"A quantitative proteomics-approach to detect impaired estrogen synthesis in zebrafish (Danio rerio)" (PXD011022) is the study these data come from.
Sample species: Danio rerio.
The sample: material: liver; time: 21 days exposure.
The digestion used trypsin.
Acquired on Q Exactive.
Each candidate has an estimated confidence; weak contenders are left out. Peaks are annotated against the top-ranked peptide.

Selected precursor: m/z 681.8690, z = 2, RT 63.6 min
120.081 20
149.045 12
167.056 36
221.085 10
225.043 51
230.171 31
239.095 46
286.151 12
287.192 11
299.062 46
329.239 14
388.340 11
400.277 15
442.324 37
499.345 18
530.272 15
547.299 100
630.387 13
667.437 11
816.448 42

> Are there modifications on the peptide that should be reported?
Yes. On the peptide: a TMT 6/10/11-plex tag on the N-terminus.

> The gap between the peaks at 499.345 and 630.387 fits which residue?
Delta = 131.042; match: methionine (M) (residue mass 131.040).

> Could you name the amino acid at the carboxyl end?
R (arginine).

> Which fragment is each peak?
y4	547.299
b1	287.192
b2	400.277
b3	499.345
b4	630.387
b6	816.448
y2-NH3	286.151
y4-NH3	530.272
imm(F)	120.081
tag ion	230.171

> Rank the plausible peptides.
1. [TMT6plex]-GLVMADPFQR (0.99)

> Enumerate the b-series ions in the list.
b1, b2, b3, b4 and b6.

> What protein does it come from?
Uncharacterized protein ces2b (ces2b, A0A8M9PZ17), residues 1310 to 1319.

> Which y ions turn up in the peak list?
y4.

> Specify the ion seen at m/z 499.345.
m/z 499.345 corresponds to b3, i.e. the first 3 residues (GLV), charge 1+.